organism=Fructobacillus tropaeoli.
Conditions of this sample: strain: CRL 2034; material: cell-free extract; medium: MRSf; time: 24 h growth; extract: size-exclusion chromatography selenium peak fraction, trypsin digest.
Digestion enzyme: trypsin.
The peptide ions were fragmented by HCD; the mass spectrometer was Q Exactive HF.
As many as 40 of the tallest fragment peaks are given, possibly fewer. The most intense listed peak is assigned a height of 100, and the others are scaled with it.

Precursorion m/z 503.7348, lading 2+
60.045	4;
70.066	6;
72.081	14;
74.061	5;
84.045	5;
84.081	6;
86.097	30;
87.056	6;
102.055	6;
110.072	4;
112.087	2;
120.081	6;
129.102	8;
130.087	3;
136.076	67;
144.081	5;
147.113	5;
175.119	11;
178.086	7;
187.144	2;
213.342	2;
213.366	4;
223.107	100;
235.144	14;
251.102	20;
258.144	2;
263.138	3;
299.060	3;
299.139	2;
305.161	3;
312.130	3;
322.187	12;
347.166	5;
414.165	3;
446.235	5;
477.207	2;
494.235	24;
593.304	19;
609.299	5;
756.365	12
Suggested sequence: SYYVGDRF
Reliability: 95%
Modified residues: none
Formula: C47H63N11O14
Theoretical neutral mass: 1005.4556 Da
Precursor error: -0.5 ppm
Intensity explained: 68%
Bonds covered: 4 of 7
Protein match: GntR family (MngR) (FTRO_0060680, A0A3F3H4G2)
Organism: Fructobacillus tropaeoli
Observed mass: 1005.455 Da
Cleavage: one end was not made by the enzyme
Matched peaks: y2 +RF = 322.19, y4 +GD = 494.24, y5 +V = 593.30, y6 +Y = 756.37, b2 +SY = 251.10, b3 +Y = 414.17, y2-NH3 = 305.16, y4-NH3 = 477.21, a1 = 60.05, a2 = 223.11, int(YV-CO) = 235.14, int(YV) = 263.14, imm(V) = 72.08, imm(R-NH3) = 112.09, imm(F) = 120.08, imm(Y) = 136.08